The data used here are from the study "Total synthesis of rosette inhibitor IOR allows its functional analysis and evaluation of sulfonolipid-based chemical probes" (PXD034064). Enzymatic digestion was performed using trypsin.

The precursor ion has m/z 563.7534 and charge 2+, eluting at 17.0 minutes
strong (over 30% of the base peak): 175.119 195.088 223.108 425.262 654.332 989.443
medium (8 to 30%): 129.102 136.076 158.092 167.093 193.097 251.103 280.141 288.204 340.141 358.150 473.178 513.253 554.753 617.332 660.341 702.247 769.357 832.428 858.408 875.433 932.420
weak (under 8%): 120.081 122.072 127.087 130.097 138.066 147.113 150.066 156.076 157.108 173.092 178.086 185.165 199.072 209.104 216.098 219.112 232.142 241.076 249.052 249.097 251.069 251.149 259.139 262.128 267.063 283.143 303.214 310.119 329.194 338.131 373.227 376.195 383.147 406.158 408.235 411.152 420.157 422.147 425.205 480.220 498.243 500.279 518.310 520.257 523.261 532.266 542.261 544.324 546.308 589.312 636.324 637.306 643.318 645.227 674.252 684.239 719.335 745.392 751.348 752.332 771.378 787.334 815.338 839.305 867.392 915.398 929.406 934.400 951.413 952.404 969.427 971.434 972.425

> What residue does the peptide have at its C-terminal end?
It is arginine (R).

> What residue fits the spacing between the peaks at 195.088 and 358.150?
The gap is 163.062, which matches tyrosine (Y), residue mass 163.063.

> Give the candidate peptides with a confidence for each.
HGYDGGDHIR, 99%

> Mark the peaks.
136.076 is Y immonium, 157.108 is y1-H2O+, 158.092 is y1-NH3+, 167.093 is a2+, 175.119 is y1+, 195.088 is b2+, 251.149 is internal HI, 288.204 is y2+, 340.141 is b3-H2O+, 358.150 is b3+, 408.235 is y3-NH3+, 411.152 is b8-H2O++, 420.157 is b8++, 425.262 is y3+, 473.178 is b4+, 523.261 is y4-NH3+, 554.753 is prec-H2O++, 636.324 is y6-H2O+, 637.306 is y6-NH3+, 654.332 is y6+, 674.252 is a7+, 684.239 is b7-H2O+, 702.247 is b7+, 751.348 is y7-H2O+, 752.332 is y7-NH3+, 769.357 is y7+, 839.305 is b8+, 915.398 is y8-NH3+, 932.420 is y8+, 971.434 is y9-H2O+, 972.425 is y9-NH3+, 989.443 is y9+